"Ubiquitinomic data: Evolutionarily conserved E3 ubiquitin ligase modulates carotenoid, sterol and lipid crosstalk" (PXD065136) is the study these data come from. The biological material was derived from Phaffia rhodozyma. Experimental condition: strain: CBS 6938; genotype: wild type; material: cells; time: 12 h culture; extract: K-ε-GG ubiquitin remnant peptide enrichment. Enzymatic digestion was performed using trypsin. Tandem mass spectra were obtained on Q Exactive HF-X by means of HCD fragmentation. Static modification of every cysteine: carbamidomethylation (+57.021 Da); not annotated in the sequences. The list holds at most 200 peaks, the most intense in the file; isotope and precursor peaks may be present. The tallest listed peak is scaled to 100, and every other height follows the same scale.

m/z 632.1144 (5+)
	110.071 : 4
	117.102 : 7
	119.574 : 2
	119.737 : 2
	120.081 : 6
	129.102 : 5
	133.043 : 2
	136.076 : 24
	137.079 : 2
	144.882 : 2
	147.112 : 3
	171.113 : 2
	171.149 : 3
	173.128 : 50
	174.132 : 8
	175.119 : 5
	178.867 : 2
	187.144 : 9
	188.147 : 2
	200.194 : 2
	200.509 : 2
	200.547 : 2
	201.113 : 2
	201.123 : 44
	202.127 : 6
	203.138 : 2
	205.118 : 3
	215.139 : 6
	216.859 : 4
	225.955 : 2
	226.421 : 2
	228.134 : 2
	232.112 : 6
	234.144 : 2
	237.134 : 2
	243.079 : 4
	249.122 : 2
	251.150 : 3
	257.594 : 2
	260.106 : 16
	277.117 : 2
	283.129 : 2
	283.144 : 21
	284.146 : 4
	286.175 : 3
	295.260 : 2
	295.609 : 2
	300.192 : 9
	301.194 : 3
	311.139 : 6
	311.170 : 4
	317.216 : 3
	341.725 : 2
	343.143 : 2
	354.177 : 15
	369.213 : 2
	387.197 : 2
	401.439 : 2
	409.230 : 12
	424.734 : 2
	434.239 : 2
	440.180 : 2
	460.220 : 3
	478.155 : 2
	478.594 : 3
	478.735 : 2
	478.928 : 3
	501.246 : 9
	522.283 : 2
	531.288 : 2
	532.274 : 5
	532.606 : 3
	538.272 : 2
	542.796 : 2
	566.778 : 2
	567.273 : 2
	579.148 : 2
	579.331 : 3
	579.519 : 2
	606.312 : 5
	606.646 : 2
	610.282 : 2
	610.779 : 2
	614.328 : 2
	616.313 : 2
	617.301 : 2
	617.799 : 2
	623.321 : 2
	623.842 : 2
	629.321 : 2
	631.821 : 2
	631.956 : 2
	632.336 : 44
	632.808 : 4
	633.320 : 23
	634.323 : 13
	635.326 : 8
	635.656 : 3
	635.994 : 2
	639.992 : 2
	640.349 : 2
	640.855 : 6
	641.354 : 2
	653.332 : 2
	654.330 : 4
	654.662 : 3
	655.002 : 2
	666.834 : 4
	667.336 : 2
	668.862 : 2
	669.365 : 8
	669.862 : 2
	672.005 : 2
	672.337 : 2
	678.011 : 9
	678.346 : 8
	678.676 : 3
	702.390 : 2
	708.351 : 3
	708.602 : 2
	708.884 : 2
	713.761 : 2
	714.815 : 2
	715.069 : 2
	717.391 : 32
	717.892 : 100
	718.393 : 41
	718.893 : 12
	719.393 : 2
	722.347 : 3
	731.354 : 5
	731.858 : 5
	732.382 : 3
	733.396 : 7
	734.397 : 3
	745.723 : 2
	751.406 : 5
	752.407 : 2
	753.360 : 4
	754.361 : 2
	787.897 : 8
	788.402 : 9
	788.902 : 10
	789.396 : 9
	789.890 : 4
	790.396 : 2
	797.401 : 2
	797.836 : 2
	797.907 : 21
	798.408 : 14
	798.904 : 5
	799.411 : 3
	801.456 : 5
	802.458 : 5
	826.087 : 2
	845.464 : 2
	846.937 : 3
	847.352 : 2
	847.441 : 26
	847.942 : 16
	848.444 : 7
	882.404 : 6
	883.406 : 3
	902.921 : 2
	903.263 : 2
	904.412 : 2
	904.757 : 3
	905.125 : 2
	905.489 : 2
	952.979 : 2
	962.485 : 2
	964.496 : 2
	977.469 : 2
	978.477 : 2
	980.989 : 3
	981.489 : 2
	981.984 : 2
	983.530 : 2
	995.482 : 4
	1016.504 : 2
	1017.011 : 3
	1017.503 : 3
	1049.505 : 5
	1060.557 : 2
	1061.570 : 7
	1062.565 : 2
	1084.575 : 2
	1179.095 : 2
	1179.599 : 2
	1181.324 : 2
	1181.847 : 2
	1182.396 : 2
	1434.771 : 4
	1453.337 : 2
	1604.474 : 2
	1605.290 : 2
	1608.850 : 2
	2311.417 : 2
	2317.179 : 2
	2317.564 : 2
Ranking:
  YFEDQK(+114.04)TVAGSK(+114.04)LEVTHIESQEPHR	0.80
Observed mass: 3155.536 Da
Ions assigned:
- immonium H, 110.07
- immonium F, 120.08
- immonium Y, 136.08
- immonium Y iso1, 137.08
- y1, 175.12
- y3++, 205.12
- internal-VAG, 228.13
- a2, 283.14
- a2 iso1, 284.15
- b2, 311.14
- internal-GSK(+114.04), 387.20
- y3, 409.23
- b3, 440.18
- y4, 538.27
- y9++, 566.78
- y14+++, 606.31
- y14+++ iso1, 606.65
- y10++, 617.30
- y10++ iso1, 617.80
- y16+++, 654.33
- y16+++ iso1, 654.66
- y16+++ iso2, 655.00
- y11++, 666.83
- y11++ iso1, 667.34
- y17+++, 678.01
- y17+++ iso1, 678.35
- y17+++ iso2, 678.68
- y12-H2O++, 722.35
- y12++, 731.35
- y12++ iso1, 731.86
- y6, 753.36
- y6 iso1, 754.36
- y13++, 787.90
- y13++ iso1, 788.40
- y13++ iso2, 788.90
- prec++++, 789.89
- y7, 882.40
- y7 iso1, 883.41
- y8-H2O, 977.47
- y8-H2O iso1, 978.48
- y16++, 980.99
- y16++ iso1, 981.49
- y16++ iso2, 981.98
- y8, 995.48
- y17++, 1016.50
- y17++ iso1, 1017.01